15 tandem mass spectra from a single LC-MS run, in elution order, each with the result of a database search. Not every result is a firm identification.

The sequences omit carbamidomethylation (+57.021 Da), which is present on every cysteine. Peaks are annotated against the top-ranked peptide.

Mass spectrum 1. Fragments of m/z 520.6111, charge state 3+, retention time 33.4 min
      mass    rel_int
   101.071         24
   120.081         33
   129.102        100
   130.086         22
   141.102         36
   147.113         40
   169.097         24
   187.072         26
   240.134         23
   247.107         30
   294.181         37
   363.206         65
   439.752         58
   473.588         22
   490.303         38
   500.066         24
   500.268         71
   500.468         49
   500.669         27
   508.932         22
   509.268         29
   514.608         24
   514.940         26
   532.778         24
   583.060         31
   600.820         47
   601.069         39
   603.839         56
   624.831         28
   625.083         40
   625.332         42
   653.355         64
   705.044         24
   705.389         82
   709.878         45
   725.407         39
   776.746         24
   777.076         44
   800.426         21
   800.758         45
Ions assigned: 147.11: y1, 294.18: y2, 490.30: y4, 705.39: y7, 129.10: y1-H2O, 130.09: y1-NH3, 240.13: b2-H2O, 624.83: b12-H2O++, 514.61: parent-H2O+++, 514.94: parent-NH3+++, 101.07: immonium Q, 120.08: immonium F, 625.33: b12-H2O++ 13C
Top candidate: EKRPESQGSAPVFK
P(correct): 90%
Could also be: -
Backbone bonds with an ion: 4 of 13
Taxon: Mus musculus
Observed mass: 1558.811 Da
Peptide ends: one end was not made by the enzyme
Residues the ladder does not order: E1-Q7, G8-A10, P11-V12

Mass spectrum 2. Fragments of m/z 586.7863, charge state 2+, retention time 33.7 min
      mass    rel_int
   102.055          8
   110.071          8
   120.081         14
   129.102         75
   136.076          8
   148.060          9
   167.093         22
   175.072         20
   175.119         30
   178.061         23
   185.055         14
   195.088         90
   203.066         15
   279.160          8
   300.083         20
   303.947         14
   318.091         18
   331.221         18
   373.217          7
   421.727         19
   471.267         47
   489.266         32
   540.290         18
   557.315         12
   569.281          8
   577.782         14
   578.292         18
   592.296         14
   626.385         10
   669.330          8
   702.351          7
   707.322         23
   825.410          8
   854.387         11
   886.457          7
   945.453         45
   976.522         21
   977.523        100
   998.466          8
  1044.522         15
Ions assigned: 175.12: y1, 331.22: y2, 557.32: y4, 421.73: y7++, 998.47: b10, 540.29: y4-NH3, 669.33: y5-NH3, 577.78: parent-H2O++, 102.06: immonium E
Top candidate: SGGEGVEPERR
P(correct): 90%
Could also be: -
Backbone bonds with an ion: 4 of 10
Taxon: Mus musculus
Observed mass: 1171.558 Da
Peptide ends: one end was not made by the enzyme
Residues the ladder does not order: S1-E4, G5-E7, P8-E9

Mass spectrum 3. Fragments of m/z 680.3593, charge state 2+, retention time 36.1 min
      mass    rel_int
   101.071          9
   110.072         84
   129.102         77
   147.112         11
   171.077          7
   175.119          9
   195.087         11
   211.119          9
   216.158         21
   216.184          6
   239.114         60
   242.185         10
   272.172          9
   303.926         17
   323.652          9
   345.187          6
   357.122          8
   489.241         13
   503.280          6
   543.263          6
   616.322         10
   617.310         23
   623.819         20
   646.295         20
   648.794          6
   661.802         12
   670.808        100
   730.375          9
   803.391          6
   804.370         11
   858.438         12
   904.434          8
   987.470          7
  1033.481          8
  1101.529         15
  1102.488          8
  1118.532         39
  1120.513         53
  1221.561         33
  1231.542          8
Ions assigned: 147.11: y1, 503.28: y4, 804.37: y7, 1118.53: y11, 623.82: y12++, 242.19: b2, 129.10: y1-H2O, 101.07: immonium Q
Top candidate: LKGGSLGEN[+0.9840]QVEK
P(correct): 80%
Could also be: -
Observed mass: 1358.704 Da

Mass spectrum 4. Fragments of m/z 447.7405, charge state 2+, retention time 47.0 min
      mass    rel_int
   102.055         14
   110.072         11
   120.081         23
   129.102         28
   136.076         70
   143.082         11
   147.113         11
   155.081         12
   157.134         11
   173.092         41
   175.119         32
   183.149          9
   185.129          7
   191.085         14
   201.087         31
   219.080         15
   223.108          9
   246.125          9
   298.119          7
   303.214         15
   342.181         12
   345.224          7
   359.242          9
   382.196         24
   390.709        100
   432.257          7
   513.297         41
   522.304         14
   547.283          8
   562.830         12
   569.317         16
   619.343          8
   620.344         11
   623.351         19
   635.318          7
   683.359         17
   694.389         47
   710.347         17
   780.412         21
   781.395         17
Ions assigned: 175.12: y1, 359.24: y3, 522.30: y4, 623.35: y5, 694.39: y6, 201.09: b2, 173.09: a2, 102.06: immonium E, 136.08: immonium Y
Top candidate: AEATYLAR
P(correct): 99%
Could also be: -
Backbone bonds with an ion: 5 of 7
Taxon: Mus musculus
Observed mass: 893.466 Da
Peptide ends: one end was not made by the enzyme
Residues the ladder does not order: A1-E2, L6-A7

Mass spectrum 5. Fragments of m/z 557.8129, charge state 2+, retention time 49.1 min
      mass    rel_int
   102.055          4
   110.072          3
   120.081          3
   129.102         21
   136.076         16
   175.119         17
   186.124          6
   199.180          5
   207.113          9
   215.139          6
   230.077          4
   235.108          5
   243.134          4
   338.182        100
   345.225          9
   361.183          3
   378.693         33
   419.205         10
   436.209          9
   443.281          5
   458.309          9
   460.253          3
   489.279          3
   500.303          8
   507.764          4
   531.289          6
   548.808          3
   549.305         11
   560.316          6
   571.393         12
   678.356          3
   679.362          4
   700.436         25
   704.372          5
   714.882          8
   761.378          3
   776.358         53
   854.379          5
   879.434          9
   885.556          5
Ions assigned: 175.12: y1, 345.23: y3, 458.31: y4, 571.39: y5, 700.44: y6, 885.56: y8, 443.28: y8++, 500.30: y9++, 230.08: b2, 548.81: parent-H2O++, 549.31: parent-NH3++, 102.06: immonium E
Top candidate: DNGKELIAVR
P(correct): 99%
Could also be: -
Backbone bonds with an ion: 7 of 9
Taxon: Mus musculus
Observed mass: 1113.611 Da
Peptide ends: one end was not made by the enzyme
Residues the ladder does not order: G3-K4, A8-V9

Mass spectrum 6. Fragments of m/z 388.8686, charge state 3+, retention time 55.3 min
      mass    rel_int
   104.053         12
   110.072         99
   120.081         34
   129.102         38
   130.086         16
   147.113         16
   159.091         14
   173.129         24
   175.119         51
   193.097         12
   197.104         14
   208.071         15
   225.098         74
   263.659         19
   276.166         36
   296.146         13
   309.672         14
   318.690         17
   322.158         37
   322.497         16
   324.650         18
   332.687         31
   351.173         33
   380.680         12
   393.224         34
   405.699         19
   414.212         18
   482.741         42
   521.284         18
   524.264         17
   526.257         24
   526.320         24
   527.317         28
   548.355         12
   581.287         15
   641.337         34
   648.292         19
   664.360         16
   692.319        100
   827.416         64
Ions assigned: 175.12: y1, 276.17: y2, 263.66: y4++, 641.34: y5, 827.42: y6, 414.21: y6++, 482.74: y7++, 526.26: y8++, 351.17: y8+++, 524.26: b4, 405.70: y6-NH3++, 173.13: a2, 197.10: internal-SH-CO, 225.10: internal-SH, 110.07: immonium H, 159.09: immonium W
Top candidate: LSHWDHITR
P(correct): 99%
Could also be: -
Backbone bonds with an ion: 7 of 8
Observed mass: 1163.584 Da
Peptide ends: one end was not made by the enzyme
Residues the ladder does not order: H6-I7

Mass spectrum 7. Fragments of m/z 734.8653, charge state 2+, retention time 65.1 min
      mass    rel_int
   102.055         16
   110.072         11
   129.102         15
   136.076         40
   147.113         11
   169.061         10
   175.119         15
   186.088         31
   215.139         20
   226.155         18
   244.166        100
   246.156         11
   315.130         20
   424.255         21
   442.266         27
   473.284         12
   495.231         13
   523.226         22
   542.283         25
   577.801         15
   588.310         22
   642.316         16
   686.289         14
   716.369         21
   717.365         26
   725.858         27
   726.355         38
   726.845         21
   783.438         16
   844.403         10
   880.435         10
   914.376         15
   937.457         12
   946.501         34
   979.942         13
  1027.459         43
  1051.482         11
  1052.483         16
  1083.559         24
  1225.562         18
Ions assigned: 147.11: y1, 244.17: y2, 442.27: y4, 783.44: y7, 946.50: y8, 1083.56: y9, 542.28: y9++, 577.80: y10++, 186.09: b2, 315.13: b3, 523.23: b5, 686.29: b6, 914.38: b8, 1027.46: b9, 1225.56: b11, 129.10: y1-H2O, 226.16: y2-H2O, 424.26: y4-H2O, 169.06: b2-NH3, 495.23: a5, 725.86: parent-H2O++, 726.36: parent-NH3++, 102.06: immonium E, 110.07: immonium H, 136.08: immonium Y
Top candidate: GQEAHYNNLPTPK
P(correct): 99%
Could also be: -
Backbone bonds with an ion: 9 of 12
Taxon: Mus musculus
Observed mass: 1467.716 Da
Peptide ends: one end was not made by the enzyme
Residues the ladder does not order: G1-Q2, P10-T11

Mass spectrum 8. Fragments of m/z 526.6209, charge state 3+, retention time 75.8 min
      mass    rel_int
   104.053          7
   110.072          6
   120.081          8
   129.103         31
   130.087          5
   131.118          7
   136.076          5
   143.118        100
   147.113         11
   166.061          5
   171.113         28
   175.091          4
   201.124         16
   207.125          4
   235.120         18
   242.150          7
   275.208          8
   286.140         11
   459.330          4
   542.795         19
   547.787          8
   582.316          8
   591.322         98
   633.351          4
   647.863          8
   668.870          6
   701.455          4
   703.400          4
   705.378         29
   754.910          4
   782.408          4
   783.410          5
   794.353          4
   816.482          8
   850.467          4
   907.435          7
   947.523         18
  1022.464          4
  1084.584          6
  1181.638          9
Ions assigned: 147.11: y1, 633.35: y10++, 668.87: y11++, 242.15: b2, 129.10: y1-H2O, 130.09: y1-NH3, 120.08: immonium F
Top candidate: LQAPEEKLDFLFK
P(correct): 15%
Could also be: LQAAGIQ[+0.9840]LHNVWAR (15%); LQAAGIQLHN[+0.9840]VWAR (5%)
Observed mass: 1576.841 Da

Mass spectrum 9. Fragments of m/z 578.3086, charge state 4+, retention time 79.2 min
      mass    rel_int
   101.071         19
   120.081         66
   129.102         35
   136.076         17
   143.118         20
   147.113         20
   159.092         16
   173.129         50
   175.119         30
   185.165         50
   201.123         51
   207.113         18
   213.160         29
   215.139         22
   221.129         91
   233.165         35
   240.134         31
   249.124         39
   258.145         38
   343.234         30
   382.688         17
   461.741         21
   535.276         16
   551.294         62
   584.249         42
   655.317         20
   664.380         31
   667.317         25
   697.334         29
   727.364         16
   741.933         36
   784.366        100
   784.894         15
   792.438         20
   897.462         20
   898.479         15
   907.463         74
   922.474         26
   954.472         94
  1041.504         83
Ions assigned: none
Top candidate: unidentified
Observed mass: 2309.205 Da

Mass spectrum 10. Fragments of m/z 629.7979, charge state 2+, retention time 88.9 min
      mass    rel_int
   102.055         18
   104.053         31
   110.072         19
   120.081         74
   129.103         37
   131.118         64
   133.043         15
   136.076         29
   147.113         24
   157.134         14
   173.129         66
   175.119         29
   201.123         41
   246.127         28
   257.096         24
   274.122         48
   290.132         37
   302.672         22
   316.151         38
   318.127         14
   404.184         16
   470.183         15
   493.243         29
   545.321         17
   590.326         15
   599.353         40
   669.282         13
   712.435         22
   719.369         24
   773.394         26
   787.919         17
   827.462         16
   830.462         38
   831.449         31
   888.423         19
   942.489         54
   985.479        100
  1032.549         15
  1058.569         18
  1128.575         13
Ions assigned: 147.11: y1, 773.39: y6, 888.42: y7, 985.48: y8, 493.24: y8++, 274.12: b2, 129.10: y1-H2O, 246.13: a2, 120.08: immonium F, 133.04: immonium C(cam)
Top candidate: ICPN[+0.9840]NFFAFK
P(correct): 65%
Could also be: -
Observed mass: 1257.581 Da

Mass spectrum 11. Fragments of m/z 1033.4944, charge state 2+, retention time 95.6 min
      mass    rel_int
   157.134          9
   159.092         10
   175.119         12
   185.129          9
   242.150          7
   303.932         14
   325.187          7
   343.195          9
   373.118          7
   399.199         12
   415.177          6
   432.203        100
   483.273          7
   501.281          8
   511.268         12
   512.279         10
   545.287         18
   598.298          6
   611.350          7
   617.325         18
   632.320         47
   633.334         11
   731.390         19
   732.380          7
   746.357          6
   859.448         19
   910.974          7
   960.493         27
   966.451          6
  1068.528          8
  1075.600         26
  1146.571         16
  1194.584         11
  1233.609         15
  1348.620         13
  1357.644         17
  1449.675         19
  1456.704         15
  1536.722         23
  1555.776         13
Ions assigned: 175.12: y1, 432.20: y3, 545.29: y4, 632.32: y5, 731.39: y6, 859.45: y7, 960.49: y8, 1146.57: y9, 1233.61: y10, 1348.62: y11, 1449.68: y12, 1536.72: y13, 185.13: b2, 242.15: b3, 343.20: b4, 415.18: y3-NH3, 325.19: b4-H2O, 511.27: b5-H2O, 598.30: b6-H2O, 157.13: a2, 159.09: immonium W
Top candidate: ALGTWSTDSWTQVSLPCR at M+1
P(correct): 99%
Could also be: -
Backbone bonds with an ion: 15 of 17
Taxon: Mus musculus
Observed mass: 2064.974 Da (M+1 peak)
Residues the ladder does not order: A1-L2, P16-C17

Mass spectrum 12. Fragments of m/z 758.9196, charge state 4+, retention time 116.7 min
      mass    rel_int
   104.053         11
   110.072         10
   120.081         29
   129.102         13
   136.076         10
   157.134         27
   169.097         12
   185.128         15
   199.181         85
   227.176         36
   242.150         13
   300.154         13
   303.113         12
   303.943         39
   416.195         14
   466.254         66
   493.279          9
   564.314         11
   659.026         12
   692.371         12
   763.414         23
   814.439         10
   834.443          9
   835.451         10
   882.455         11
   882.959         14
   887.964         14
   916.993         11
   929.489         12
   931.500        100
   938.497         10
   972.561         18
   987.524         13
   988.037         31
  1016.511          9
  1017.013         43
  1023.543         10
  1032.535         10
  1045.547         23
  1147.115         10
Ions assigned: none
Top candidate: unassigned
Observed mass: 3031.649 Da

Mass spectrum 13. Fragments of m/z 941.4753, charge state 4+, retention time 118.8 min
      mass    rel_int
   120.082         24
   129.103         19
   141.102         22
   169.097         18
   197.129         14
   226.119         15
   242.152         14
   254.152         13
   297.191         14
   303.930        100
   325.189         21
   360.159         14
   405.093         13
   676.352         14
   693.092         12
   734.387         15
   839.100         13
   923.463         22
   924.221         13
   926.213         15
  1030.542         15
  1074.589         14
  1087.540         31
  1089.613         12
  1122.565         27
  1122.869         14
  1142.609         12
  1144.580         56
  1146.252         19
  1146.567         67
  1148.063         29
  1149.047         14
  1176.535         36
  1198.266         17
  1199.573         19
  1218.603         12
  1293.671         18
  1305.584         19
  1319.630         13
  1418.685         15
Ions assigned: 676.35: y6, 1176.54: y11, 1305.58: y12, 1418.69: y13, 1148.06: y21++, 1122.57: y30+++, 1146.25: y31+++, 1198.27: y33+++, 169.10: b2, 226.12: b3, 325.19: b4, 141.10: a2, 297.19: a4, 242.15: internal-AAV, 254.15: internal-PGV, 120.08: immonium F
Top candidate: APGVAELRVPVFDDPAEDLLTHLEPTCAAMEAAVR at M+2
P(correct): 90%
Could also be: -
Backbone bonds with an ion: 9 of 34
Taxon: Mus musculus
Observed mass: 3761.872 Da (M+2 peak)
Residues the ladder does not order: A1-P2, E6-D14, P15-H22, P25-A29, M30-R35

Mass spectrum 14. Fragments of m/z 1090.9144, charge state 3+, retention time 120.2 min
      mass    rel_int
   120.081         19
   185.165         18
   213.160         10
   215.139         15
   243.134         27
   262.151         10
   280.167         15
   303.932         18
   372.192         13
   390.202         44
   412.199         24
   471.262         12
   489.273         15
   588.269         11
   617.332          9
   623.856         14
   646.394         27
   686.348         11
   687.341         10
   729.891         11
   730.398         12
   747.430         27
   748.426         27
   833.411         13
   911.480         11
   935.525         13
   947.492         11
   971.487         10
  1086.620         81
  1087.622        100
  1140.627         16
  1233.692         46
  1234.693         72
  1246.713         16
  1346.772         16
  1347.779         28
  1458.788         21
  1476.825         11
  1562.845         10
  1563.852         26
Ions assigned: 1246.71: y11, 623.86: y11++, 1458.79: y13, 729.89: y13++, 1140.63: y20++, 213.16: b2, 971.49: b10-H2O, 185.17: a2, 120.08: immonium F, 730.40: y13++ 13C
Top candidate: LVGSTADMTLPWQPVTLPDPEGFLTDKLVK at M+2
P(correct): 60%
Could also be: -
Observed mass: 3269.721 Da (M+2 peak)

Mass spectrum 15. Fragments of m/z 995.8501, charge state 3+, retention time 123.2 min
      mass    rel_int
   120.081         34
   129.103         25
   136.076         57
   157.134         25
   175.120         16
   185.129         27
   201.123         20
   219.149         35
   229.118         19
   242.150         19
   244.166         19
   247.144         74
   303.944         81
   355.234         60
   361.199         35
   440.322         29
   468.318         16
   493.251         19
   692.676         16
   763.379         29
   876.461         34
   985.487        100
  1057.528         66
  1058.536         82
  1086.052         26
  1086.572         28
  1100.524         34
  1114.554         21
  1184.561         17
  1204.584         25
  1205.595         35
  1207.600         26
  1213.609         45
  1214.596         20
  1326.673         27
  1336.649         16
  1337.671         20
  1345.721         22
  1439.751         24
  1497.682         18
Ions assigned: 244.17: y2, 985.49: y8, 493.25: y8++, 1100.52: y9, 1213.61: y10, 1326.67: y11, 1439.75: y12, 1086.05: y19++, 1114.55: y20++, 185.13: b2, 355.23: b4, 468.32: b5, 1184.56: b12, 129.10: y1-H2O, 157.13: a2, 440.32: a5, 136.08: immonium Y
Top candidate: ALLGICEGPGSEVYVLILDPHYWGTPK at M+1
P(correct): 90%
Could also be: -
Backbone bonds with an ion: 12 of 26
Taxon: Mus musculus
Observed mass: 2984.528 Da (M+1 peak)
Residues the ladder does not order: A1-L2, L3-G4, C6-E7, P9-E12, V13-V15, P20-T25, P26-K27

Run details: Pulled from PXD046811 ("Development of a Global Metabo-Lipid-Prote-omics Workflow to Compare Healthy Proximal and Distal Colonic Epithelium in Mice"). Organism of origin: Mus musculus. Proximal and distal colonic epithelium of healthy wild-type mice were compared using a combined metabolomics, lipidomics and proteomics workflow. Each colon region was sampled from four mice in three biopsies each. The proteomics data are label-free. The sample: genotype: wild type; health: healthy. Digestion of the proteins employed trypsin. Which instrument and fragmentation? Q Exactive HF-X and HCD.